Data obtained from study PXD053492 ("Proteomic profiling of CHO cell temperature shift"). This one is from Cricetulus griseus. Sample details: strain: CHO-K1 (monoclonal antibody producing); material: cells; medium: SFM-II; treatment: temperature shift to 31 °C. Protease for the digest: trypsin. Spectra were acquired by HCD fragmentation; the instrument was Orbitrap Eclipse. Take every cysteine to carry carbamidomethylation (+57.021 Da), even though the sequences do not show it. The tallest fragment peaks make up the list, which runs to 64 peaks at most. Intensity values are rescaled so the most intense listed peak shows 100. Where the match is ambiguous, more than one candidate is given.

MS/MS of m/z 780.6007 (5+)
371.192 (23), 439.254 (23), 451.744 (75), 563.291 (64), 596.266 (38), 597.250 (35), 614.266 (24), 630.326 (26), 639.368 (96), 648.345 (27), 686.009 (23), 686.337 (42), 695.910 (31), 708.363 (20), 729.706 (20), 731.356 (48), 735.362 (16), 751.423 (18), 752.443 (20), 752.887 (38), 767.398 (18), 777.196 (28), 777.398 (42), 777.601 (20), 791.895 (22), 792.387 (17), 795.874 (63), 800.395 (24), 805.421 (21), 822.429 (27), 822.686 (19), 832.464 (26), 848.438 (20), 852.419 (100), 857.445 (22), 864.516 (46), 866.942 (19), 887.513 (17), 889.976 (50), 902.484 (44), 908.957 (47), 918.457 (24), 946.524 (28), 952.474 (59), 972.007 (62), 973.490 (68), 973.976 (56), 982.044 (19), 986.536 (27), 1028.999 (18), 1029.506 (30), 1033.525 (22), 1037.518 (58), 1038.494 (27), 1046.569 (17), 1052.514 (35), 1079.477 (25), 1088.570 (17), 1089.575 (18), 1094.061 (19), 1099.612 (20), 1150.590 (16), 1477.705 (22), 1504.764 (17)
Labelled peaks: 563.29 -> y5, 805.42 -> y7, 902.48 -> y8, 451.74 -> y8++, 630.33 -> y12++, 731.36 -> y14++, 795.87 -> y15++, 852.42 -> y16++, 908.96 -> y17++, 973.49 -> y18++, 1037.52 -> y19++, 1094.06 -> y20++, 729.71 -> y20+++, 1150.59 -> y21++, 767.40 -> y21+++, 371.19 -> b3, 614.27 -> b5, 800.40 -> b14++, 1029.00 -> y19-NH3++, 596.27 -> b5-H2O, 597.25 -> b5-NH3, 918.46 -> b8-H2O, 791.90 -> b14-NH3++, 848.44 -> b15-NH3++, 1033.53 -> b18-NH3++, 1089.58 -> b19-H2O++, 777.20 -> prec-NH3^5, 777.40 -> prec-NH3^5 isotope, 777.60 -> prec-NH3^5 2nd isotope, 1029.51 -> y19-NH3++ isotope
Top hit: QELNEPPKQSTSFLLLQEILESDGKGDPNKPSGFR (0.90)
PTMs: none; Mass error: -2.0 ppm; Explained intensity: 51%; Cleavages seen: 14 of 34; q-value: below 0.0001; Measured neutral mass: 3897.967 Da; Order taken from the database: Q1-L3, N4-E5, P6-L14, S22-D23, G24-D27, N29-K30, P31-R35